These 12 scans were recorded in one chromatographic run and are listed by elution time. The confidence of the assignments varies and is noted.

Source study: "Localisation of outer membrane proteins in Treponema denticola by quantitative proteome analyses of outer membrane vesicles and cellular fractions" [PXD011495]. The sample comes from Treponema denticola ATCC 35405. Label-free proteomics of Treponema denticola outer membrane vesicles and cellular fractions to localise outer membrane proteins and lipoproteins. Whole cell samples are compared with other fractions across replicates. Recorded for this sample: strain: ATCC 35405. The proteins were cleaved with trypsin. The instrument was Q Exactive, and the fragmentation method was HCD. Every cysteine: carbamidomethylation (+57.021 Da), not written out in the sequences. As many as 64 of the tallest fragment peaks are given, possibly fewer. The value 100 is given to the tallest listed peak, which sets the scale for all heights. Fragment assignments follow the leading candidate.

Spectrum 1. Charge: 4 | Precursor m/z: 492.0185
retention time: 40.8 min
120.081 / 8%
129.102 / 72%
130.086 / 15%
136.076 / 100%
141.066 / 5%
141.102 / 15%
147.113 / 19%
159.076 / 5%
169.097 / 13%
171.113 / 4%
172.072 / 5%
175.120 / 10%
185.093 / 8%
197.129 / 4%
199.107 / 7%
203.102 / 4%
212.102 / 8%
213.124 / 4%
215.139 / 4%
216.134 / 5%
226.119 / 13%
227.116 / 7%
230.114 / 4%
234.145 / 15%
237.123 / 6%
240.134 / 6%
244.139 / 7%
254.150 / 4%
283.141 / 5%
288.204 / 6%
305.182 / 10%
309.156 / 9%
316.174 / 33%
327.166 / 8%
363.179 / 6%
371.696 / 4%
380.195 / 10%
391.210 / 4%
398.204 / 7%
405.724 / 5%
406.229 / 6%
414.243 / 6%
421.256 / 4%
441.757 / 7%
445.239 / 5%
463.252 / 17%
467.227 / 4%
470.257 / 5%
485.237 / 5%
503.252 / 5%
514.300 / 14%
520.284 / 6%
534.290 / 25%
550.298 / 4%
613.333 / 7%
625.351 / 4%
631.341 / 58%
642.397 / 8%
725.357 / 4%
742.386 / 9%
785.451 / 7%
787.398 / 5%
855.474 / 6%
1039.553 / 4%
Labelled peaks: {"y1+ +K": 147.113, "y2+ +S": 234.145, "y3+ +A": 305.182, "y4+ +T": 406.229, "y5+ +G": 463.252, "y6+ +A": 534.290, "y7+ +P": 631.341, "y7++": 316.174, "b2++ +KK": 129.102, "b7+": 742.386, "b7++": 371.696, "b8+ +I": 855.474, "b12+++": 445.239, "b15+++ +PAG": 520.284, "y1-NH3+": 130.086, "y2-H2O+": 216.134, "y7-H2O+": 613.333, "b7-NH3+": 725.357, "b7-NH3++": 363.179, "b10-H2O+": 1039.553, "internal-GT-H2O": 141.066, "internal-PA-CO": 141.102, "internal-GT": 159.076, "internal-PA": 169.097, "internal-NG": 172.072, "internal-TT-H2O": 185.093, "internal-IT-H2O": 197.129, "internal-TT": 203.102, "internal-AGT-H2O": 212.102, "internal-IT": 215.139, "internal-PAG": 226.119, "internal-AGT": 230.114, "internal-PAGT": 327.166, "internal-PAGTA": 398.204, "internal-PAGTAS": 485.237, "Imm-Y": 136.076}
Likeliest peptide: KKEANGNITTYIPAGTASK picked at isotope +1
Match confidence: 99%
Monoisotopic mass: 1963.0375 Da
Explained intensity: 75%

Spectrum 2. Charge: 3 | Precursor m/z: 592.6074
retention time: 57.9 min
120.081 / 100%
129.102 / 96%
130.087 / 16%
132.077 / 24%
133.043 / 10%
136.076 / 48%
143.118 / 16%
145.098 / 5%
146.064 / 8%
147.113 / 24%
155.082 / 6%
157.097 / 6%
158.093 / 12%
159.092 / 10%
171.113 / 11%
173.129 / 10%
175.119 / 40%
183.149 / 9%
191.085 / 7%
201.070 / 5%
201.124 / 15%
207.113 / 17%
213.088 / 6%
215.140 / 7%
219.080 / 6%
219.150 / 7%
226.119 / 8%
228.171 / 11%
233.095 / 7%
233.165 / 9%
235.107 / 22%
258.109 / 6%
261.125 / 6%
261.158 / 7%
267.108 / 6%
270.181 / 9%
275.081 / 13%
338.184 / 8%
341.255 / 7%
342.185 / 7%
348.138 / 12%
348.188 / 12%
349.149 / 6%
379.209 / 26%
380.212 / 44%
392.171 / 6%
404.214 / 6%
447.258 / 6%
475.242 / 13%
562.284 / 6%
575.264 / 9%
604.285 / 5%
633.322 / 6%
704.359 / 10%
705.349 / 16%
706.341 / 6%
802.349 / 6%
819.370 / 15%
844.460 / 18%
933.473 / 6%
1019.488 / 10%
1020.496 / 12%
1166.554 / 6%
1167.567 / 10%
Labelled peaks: {"y1+ +R": 175.119, "y2+ +Y": 338.184, "y3+ +H": 475.242, "y4+ +E": 604.285, "y6+ +NT": 819.370, "y8+ +SI": 1019.488, "y9+ +F": 1166.554, "y10++ +V": 633.322, "b2+ +NC": 275.081, "y1-NH3+": 158.093, "y6-NH3+": 802.349, "y9-NH3++": 575.264, "internal-VFSI": 447.258, "Imm-F": 120.081, "Imm-C(cam)": 133.043, "Imm-Y": 136.076, "y8+ isotope": 1020.496, "y9+ isotope": 1167.567}
Likeliest peptide: NCYAVFSINTEHYR picked at isotope +2
Match confidence: 99%
Monoisotopic mass: 1772.7941 Da
Explained intensity: 36%

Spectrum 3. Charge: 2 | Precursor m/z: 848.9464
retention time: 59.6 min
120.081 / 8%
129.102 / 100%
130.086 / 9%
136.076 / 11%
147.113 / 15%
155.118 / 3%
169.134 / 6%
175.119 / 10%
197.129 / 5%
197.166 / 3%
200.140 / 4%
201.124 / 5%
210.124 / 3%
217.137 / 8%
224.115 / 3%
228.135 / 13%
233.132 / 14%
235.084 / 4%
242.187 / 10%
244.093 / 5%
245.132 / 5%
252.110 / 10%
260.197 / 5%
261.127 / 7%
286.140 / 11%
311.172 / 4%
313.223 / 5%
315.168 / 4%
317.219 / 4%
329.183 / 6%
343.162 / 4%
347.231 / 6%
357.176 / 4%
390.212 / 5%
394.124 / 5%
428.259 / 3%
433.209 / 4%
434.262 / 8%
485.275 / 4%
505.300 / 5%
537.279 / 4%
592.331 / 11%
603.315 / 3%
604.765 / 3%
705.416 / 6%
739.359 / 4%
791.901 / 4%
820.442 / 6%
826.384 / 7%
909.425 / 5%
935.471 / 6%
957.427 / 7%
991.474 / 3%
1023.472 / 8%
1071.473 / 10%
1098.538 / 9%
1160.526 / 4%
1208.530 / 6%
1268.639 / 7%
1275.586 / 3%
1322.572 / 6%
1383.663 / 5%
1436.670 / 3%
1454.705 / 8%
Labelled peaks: {"y1+ +K": 147.113, "y2+ +I": 260.197, "y3+ +S": 347.231, "y4+ +S": 434.262, "y5+ +A": 505.300, "y6+ +S": 592.331, "y7+ +I": 705.416, "y8+ +D": 820.442, "y9+ +D": 935.471, "y10+ +Y": 1098.538, "y12+ +GL": 1268.639, "y13+ +D": 1383.663, "y14+ +A": 1454.705, "y15++ +K": 791.901, "b2+ +IK": 242.187, "b3+ +A": 313.223, "b5+ +DG": 485.275, "b9+": 991.474, "y1-H2O+": 129.102, "y1-NH3+": 130.086, "internal-ADG": 244.093, "internal-DGL": 286.140, "internal-KAD": 315.168, "internal-ADGL": 357.176, "internal-YDD": 394.124, "Imm-Y": 136.076}
Likeliest peptide: IKADGLYDDISASSIK picked at isotope +1
Match confidence: 99%
Monoisotopic mass: 1694.8727 Da
Explained intensity: 56%

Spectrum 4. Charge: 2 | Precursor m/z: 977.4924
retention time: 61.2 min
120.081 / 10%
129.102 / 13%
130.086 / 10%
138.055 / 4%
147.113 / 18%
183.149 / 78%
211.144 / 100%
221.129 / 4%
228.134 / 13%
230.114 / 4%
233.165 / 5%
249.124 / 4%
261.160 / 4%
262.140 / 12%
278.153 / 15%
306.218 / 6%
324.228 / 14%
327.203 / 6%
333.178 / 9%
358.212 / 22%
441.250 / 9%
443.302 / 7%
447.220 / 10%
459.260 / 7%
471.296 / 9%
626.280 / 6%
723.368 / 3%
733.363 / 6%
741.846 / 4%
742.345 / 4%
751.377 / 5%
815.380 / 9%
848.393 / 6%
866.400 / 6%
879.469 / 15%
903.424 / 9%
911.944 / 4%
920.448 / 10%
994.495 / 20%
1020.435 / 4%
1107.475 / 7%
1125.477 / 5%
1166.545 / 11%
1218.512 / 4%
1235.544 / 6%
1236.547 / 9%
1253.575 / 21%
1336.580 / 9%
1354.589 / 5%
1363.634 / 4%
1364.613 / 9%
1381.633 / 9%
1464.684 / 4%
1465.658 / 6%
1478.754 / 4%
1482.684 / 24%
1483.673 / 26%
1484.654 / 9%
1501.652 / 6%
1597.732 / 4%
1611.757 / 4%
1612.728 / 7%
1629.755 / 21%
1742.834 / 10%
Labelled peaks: {"y1+ +K": 147.113, "y2+ +D": 262.140, "y3+ +A": 333.178, "y4+ +N": 447.220, "y6+ +YL": 723.368, "y7+ +R": 879.469, "y8+ +D": 994.495, "y10+ +GD": 1166.545, "y11+ +S": 1253.575, "y12+ +Q": 1381.633, "y13+ +T": 1482.684, "y13++": 741.846, "y14+ +F": 1629.755, "y14++": 815.380, "y15+ +I": 1742.834, "y16++ +P": 920.448, "b2+ +IP": 211.144, "b3+ +I": 324.228, "b4+ +F": 471.296, "y1-H2O+": 129.102, "y1-NH3+": 130.086, "y11-NH3+": 1236.547, "y12-H2O+": 1363.634, "y12-NH3+": 1364.613, "y13-H2O+": 1464.684, "y13-NH3+": 1465.658, "y14-NH3+": 1612.728, "b3-H2O+": 306.218, "a2+": 183.149, "a4+": 443.302, "internal-FT-CO": 221.129, "internal-LN": 228.134, "internal-TQ": 230.114, "internal-IF-CO": 233.165, "internal-FT": 249.124, "internal-IF": 261.160, "internal-PIF": 358.212, "internal-PIFT": 459.260, "Imm-F": 120.081, "y13++ isotope": 742.345}
Likeliest peptide: IPIFTQSGDDRYLNADK picked at isotope +1
Match confidence: 99%
Monoisotopic mass: 1951.9640 Da
Explained intensity: 77%

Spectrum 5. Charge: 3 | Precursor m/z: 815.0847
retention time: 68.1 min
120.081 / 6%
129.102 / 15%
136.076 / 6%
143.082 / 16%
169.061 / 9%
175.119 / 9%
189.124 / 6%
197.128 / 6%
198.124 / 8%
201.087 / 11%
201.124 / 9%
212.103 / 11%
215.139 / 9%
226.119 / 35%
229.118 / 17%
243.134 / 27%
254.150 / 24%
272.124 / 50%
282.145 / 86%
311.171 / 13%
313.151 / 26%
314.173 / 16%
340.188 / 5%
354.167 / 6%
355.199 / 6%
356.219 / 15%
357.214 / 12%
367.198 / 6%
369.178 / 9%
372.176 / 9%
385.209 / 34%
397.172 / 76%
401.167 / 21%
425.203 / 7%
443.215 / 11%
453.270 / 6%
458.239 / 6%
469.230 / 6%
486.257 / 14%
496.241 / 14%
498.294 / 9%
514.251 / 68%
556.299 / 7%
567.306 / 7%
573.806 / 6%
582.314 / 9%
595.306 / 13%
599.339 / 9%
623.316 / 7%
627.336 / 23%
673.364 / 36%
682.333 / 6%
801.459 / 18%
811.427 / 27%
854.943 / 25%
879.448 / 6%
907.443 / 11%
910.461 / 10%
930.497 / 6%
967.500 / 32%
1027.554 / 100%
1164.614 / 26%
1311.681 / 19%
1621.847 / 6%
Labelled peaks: {"y1+ +R": 175.119, "y7+": 673.364, "y8+ +K": 801.459, "y9+ +E": 930.497, "y10+ +P": 1027.554, "y11+ +H": 1164.614, "y12+ +F": 1311.681, "y15+ +PNV": 1621.847, "y15++": 811.427, "y16++ +S": 854.943, "y18++ +PQ": 967.500, "b2+ +AN(-17.03)": 169.061, "b3+ +L": 282.145, "b4+ +D": 397.172, "y11-H2O++": 573.806, "y17-NH3++": 910.461, "a3+": 254.150, "a4+": 369.178, "internal-PQ-CO": 198.124, "internal-LD-CO": 201.124, "internal-PN": 212.103, "internal-PQ": 226.119, "internal-LD": 229.118, "internal-PNV": 311.171, "internal-PQS": 313.151, "internal-PEK": 355.199, "internal-PNVF": 458.239, "internal-PQSPNV": 623.316, "Imm-F": 120.081}
Likeliest peptide: AN(-17.03)LDLPQSPNVFHPEKPSAVGSR
Match confidence: 70%

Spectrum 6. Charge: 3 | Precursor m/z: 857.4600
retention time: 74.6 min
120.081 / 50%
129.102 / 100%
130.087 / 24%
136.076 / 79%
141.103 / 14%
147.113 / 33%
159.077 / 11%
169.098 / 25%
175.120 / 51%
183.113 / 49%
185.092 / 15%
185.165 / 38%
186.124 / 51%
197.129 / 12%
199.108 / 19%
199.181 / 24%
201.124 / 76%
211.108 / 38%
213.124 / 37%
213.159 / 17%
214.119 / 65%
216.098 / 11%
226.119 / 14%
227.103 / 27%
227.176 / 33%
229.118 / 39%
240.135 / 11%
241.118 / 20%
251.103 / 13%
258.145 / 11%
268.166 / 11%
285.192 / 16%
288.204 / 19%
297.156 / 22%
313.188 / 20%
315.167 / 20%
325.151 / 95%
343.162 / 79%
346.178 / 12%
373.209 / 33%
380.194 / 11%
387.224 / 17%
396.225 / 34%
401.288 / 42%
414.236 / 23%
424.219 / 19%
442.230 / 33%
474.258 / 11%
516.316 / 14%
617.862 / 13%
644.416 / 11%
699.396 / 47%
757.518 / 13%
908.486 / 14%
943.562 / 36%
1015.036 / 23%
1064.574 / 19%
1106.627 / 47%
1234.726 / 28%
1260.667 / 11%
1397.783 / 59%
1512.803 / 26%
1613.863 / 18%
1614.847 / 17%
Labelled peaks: {"y1+ +R": 175.120, "y2+ +L": 288.204, "y3+ +I": 401.288, "y4+ +D": 516.316, "y5+ +K": 644.416, "y8+ +GEL": 943.562, "y9+ +Y": 1106.627, "y10+ +K": 1234.726, "y10++": 617.862, "y11+ +Y": 1397.783, "y11++": 699.396, "y12+ +D": 1512.803, "y13+ +T": 1613.863, "y15++ +TT": 908.486, "y18++ +GGV": 1015.036, "y19++ +V": 1064.574, "b2+ +EV": 229.118, "b3+ +N": 343.162, "b4+ +V": 442.230, "b2-H2O+": 211.108, "b3-H2O+": 325.151, "b4-H2O+": 424.219, "a2+": 201.124, "a3+": 315.167, "a4+": 414.236, "internal-VN-CO": 186.124, "internal-IL-CO": 199.181, "internal-VN": 214.119, "internal-IL": 227.176, "internal-GVT-H2O": 240.135, "internal-GVT": 258.145, "internal-VNV": 313.188, "Imm-Y": 136.076}
Likeliest peptide: EVNVVGGVTTTDYKYGELKDILR picked at isotope +1
Match confidence: 99%
Monoisotopic mass: 2568.3435 Da
Explained intensity: 62%

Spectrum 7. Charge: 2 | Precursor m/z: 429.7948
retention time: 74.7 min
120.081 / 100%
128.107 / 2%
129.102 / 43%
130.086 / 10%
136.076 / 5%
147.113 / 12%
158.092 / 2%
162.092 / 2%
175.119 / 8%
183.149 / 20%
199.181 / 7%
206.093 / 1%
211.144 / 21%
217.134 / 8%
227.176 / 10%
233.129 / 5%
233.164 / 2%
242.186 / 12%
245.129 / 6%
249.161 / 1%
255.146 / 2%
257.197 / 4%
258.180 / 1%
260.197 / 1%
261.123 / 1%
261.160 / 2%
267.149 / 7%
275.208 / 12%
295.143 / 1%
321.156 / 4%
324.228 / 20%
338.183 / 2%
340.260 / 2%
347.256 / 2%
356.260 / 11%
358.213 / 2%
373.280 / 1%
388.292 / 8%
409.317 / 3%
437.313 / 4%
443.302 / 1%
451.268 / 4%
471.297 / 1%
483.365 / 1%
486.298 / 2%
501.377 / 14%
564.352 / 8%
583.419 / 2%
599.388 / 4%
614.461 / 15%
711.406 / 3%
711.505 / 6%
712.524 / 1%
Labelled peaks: {"y1+ +K": 147.113, "y2+ +K": 275.208, "y3+ +L": 388.292, "y4+ +L": 501.377, "y6++ +LP": 356.260, "b2+ +FL": 261.160, "b3+ +P": 358.213, "b4+ +L": 471.297, "y1-H2O+": 129.102, "y1-NH3+": 130.086, "y2-H2O+": 257.197, "y2-NH3+": 258.180, "y4-H2O+": 483.365, "a2+": 233.164, "a4+": 443.302, "internal-LP-CO": 183.149, "internal-LL-CO": 199.181, "internal-LP": 211.144, "internal-LL": 227.176, "internal-LK": 242.186, "internal-LPL": 324.228, "internal-LPLL": 437.313, "Imm-F": 120.081}
Likeliest peptide: FLPLLKK
Match confidence: 90%
Monoisotopic mass: 857.5739 Da
Explained intensity: 74%

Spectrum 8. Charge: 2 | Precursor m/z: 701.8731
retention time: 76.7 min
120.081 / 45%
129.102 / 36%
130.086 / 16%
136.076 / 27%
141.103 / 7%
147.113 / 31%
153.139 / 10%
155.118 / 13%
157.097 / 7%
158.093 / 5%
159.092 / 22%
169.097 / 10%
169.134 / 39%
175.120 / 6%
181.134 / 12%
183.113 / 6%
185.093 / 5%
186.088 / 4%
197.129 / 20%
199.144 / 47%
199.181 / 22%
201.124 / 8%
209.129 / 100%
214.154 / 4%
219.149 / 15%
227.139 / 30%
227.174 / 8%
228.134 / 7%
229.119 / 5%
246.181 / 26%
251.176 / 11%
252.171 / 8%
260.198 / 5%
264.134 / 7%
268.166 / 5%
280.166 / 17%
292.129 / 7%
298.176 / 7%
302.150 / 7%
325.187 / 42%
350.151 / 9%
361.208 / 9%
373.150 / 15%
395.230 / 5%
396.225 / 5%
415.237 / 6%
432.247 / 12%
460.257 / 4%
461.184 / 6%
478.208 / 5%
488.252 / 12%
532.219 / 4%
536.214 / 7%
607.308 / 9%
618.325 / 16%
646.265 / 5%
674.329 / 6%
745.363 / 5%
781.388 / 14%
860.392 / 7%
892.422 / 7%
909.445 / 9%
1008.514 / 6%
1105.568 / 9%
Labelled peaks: {"y1+ +K": 147.113, "y2+ +V": 246.181, "y3+ +D": 361.208, "y4+ +A": 432.247, "y5+ +W": 618.325, "y6+ +Y": 781.388, "y7+ +Q": 909.445, "y8+ +V": 1008.514, "y9+ +P": 1105.568, "b2+ +(+26.02)-IS": 227.139, "b3+ +A": 298.176, "b4+ +P": 395.230, "y1-H2O+": 129.102, "y1-NH3+": 130.086, "y7-NH3+": 892.422, "b2-H2O+": 209.129, "b3-H2O+": 280.166, "a2+": 199.144, "internal-AP-CO": 141.103, "internal-AP": 169.097, "internal-PV-CO": 169.134, "internal-PV": 197.129, "internal-VQ": 228.134, "internal-QY-CO": 264.134, "internal-APV": 268.166, "internal-QY": 292.129, "internal-PVQ": 325.187, "internal-YW": 350.151, "internal-WAD": 373.150, "internal-APVQ": 396.225, "internal-QYW": 478.208, "internal-PVQY": 488.252, "internal-YWAD": 536.214, "internal-PVQYW": 674.329, "internal-PVQYWA": 745.363, "Imm-Y": 136.076, "Imm-W": 159.092}
Likeliest peptide: (+26.02)-ISAPVQYWADVK
Match confidence: 85%
Monoisotopic mass: 1401.7293 Da
Explained intensity: 73%

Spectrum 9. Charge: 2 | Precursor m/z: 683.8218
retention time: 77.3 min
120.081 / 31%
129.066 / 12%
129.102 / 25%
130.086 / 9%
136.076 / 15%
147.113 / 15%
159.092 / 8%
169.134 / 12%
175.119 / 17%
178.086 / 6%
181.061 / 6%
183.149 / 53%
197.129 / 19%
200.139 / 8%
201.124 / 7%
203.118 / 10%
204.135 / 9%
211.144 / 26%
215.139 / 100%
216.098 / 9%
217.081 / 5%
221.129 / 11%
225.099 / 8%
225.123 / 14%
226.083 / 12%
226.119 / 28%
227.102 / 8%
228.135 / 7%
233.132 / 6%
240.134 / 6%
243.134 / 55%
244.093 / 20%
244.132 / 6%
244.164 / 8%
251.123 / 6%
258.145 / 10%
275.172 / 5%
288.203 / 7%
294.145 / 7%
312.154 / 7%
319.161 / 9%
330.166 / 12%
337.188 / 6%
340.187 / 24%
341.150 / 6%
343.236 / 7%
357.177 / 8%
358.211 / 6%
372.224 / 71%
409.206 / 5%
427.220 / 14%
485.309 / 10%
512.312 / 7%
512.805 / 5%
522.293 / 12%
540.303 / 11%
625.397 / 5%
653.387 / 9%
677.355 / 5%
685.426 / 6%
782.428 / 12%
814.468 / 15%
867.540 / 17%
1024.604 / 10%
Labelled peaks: {"y1+ +K": 147.113, "y2+ +G": 204.135, "y3+ +D": 319.161, "b2+ +GA": 129.066, "b3+ +D": 244.093, "y1-H2O+": 129.102, "y1-NH3+": 130.086, "b3-H2O+": 226.083, "a3+": 216.098, "Imm-F": 120.081, "Imm-W": 159.092}
Likeliest peptide: GADDFWLEIDGK picked at isotope +1
Match confidence: 60%

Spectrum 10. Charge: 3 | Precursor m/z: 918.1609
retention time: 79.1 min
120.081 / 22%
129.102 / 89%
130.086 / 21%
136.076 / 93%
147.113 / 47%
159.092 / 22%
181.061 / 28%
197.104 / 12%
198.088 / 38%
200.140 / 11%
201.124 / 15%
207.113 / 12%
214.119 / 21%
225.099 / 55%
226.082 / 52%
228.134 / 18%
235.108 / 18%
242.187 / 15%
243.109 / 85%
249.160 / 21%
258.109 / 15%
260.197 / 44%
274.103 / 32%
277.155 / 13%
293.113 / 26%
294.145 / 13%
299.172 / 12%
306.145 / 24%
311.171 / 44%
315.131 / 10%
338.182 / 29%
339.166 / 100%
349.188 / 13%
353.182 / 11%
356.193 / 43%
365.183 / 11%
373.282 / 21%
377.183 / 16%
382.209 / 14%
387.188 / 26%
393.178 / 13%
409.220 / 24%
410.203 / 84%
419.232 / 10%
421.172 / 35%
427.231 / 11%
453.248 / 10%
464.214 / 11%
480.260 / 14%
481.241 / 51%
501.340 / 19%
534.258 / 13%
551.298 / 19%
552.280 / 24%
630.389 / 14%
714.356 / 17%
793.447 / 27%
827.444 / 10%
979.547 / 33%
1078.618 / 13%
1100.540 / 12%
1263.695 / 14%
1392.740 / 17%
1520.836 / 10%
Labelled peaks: {"y1+ +K": 147.113, "y2+ +I": 260.197, "y3+ +I": 373.282, "y4+ +Q": 501.340, "y5+ +E": 630.389, "y6+ +Y": 793.447, "y8+ +SV": 979.547, "y9+ +V": 1078.618, "y11+ +NA": 1263.695, "y12+ +E": 1392.740, "y13+ +K": 1520.836, "b2+ +QN": 243.109, "b3+ +L": 356.193, "b4+ +A": 427.231, "y1-H2O+": 129.102, "y1-NH3+": 130.086, "y2-H2O+": 242.187, "b2-H2O+": 225.099, "b2-NH3+": 226.082, "b3-H2O+": 338.182, "b3-NH3+": 339.166, "b4-H2O+": 409.220, "b4-NH3+": 410.203, "b5-H2O+": 480.260, "b5-NH3+": 481.241, "b6-H2O+": 551.298, "b6-NH3+": 552.280, "b7-H2O+": 714.356, "b8-H2O+": 827.444, "b11-H2O+": 1100.540, "internal-NL-CO": 200.140, "internal-IS": 201.124, "internal-AY-CO": 207.113, "internal-AAA": 214.119, "internal-NL": 228.134, "internal-AY": 235.108, "internal-YI-CO": 249.160, "internal-EQ": 258.109, "internal-SAD": 274.103, "internal-YI": 277.155, "internal-YE": 293.113, "internal-NLA": 299.172, "internal-AAY": 306.145, "internal-ENA": 315.131, "internal-AAAY": 377.183, "internal-ISAD": 387.188, "internal-AAYI": 419.232, "internal-YEQ": 421.172, "internal-YEQI": 534.258, "Imm-Y": 136.076}
Likeliest peptide: QNLAAAYISADLKENAVSVYEQIIK picked at isotope +1
Match confidence: 99%
Monoisotopic mass: 2750.4491 Da
Explained intensity: 85%

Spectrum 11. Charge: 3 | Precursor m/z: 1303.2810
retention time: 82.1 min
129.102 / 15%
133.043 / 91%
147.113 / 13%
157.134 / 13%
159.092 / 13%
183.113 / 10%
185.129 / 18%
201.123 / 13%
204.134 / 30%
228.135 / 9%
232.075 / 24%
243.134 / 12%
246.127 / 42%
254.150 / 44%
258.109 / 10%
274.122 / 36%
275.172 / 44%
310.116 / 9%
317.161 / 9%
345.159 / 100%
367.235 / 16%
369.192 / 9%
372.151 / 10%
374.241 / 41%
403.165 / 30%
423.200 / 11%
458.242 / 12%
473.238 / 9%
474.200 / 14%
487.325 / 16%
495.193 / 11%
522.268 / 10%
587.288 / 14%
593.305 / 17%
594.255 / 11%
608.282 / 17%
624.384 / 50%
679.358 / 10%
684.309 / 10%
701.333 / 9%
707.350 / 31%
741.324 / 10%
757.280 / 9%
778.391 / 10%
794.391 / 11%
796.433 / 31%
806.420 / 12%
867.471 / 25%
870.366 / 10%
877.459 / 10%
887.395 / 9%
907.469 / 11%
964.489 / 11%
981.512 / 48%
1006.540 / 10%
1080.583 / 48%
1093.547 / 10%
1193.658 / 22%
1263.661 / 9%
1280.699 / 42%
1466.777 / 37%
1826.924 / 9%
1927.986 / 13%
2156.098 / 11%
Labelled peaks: {"y1+ +K": 147.113, "y2+ +G": 204.134, "y3+ +A": 275.172, "y4+ +V": 374.241, "y5+ +I": 487.325, "y6+ +H": 624.384, "y8+ +GD": 796.433, "y9+ +A": 867.471, "y10+ +N": 981.512, "y11+ +V": 1080.583, "y12+ +I": 1193.658, "y13+ +S": 1280.699, "y14+ +W": 1466.777, "y17+ +SCI": 1826.924, "y18+ +T": 1927.986, "y18++": 964.489, "b2+ +LA": 185.129, "b3+ +C": 345.159, "b4+ +L": 458.242, "b5+ +E": 587.288, "b6+ +N": 701.333, "b8+ +GE": 887.395, "y1-H2O+": 129.102, "y13-NH3+": 1263.661, "b6-NH3+": 684.309, "b7-NH3+": 741.324, "b8-NH3+": 870.366, "a2+": 157.134, "a3+": 317.161, "internal-VT-H2O": 183.113, "internal-VT": 201.123, "internal-GIG": 228.135, "internal-AC": 232.075, "internal-LE": 243.134, "internal-CL-CO": 246.127, "internal-GEA": 258.109, "internal-CL": 274.122, "internal-GDH": 310.116, "internal-NGEA": 372.151, "internal-CLE": 403.165, "internal-GDHI": 423.200, "internal-ACLE": 474.200, "Imm-C(cam)": 133.043, "Imm-W": 159.092}
Likeliest peptide: LACLENGEACMSASSGIGAVTSCIWSIVNAGDHIVAGK picked at isotope +2
Match confidence: 95%
Next best: LACLEN(+0.98)GEACMSASSGIGAVTSCIWSIVNAGDHIVAGK picked at isotope +1 - 5%
The extra dalton could be deamidation or an isotope peak.
Monoisotopic mass: 3904.8216 Da
Explained intensity: 79%

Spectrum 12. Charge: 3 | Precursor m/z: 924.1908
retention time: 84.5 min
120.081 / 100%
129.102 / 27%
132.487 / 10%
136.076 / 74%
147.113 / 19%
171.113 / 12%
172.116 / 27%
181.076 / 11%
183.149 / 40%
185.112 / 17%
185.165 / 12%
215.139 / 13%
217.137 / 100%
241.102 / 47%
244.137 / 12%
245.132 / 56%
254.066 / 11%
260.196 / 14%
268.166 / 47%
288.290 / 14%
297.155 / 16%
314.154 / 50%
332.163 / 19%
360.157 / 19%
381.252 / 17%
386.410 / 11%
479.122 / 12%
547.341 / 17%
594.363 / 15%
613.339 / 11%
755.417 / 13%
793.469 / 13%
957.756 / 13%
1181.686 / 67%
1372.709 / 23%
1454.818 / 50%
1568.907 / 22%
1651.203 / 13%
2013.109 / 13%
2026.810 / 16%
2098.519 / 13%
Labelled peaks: {"y1+ +K": 147.113, "y4+ +IMR": 547.341, "y6+ +FV": 793.469, "y10+": 1181.686, "y12+ +CL": 1454.818, "b2+ +MI": 245.132, "b3+ +S": 332.163, "y1-H2O+": 129.102, "b3-H2O+": 314.154, "a2+": 217.137, "internal-IG": 171.113, "internal-PIG": 268.166, "internal-PIGI": 381.252, "Imm-F": 120.081, "Imm-Y": 136.076}
Likeliest peptide: MISYPIGIAAALICLGAFIFVIMRK picked at isotope +2
Match confidence: 90%
Monoisotopic mass: 2767.5355 Da
Explained intensity: 60%